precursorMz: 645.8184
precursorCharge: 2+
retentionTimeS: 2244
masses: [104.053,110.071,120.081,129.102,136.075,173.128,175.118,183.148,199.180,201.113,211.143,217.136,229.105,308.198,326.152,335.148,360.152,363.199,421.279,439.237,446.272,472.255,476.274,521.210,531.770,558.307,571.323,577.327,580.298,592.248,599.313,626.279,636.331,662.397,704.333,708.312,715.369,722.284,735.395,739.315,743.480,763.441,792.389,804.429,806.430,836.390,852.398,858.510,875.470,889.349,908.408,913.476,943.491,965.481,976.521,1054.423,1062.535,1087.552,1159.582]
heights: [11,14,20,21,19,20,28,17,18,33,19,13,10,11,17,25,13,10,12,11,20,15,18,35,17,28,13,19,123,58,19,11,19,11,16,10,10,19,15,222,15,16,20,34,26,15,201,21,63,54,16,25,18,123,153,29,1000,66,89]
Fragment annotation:
104.053: immonium M
120.081: immonium F
175.118: y_1
183.148: internal PL-CO
211.143: internal PL
308.198: internal PPL
326.152: b_3
335.148: y_2
421.279: internal PPLI
439.237: b_4
521.210: y_4
531.770: y_9++
580.298: y_10++
592.248: y_5
722.284: y_6-NH3
739.315: y_6
852.398: y_7
965.481: y_8
1062.535: y_9
1159.582: y_10
Proposed peptide: MPPLIFAGEC(cam)R, probability 0.99
Modifications: carbamidomethylation on C10 | Molecular formula: C57H91N15O15S2 | Calculated monoisotopic mass: 1289.6260 Da | Error: -2.9 ppm | Share of listed intensity explained: 68% | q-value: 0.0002 | Observed mass: 1289.622 Da | Order not fixed by the main ion series: G8-E9

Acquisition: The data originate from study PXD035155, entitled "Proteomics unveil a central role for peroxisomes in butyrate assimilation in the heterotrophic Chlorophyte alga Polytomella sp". The sample is from Polytomella sp. SAG 198.80. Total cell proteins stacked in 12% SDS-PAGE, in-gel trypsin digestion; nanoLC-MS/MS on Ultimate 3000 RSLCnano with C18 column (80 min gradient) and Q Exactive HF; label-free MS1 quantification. Peptides were produced with trypsin as the protease. Instrument | Q Exactive HF.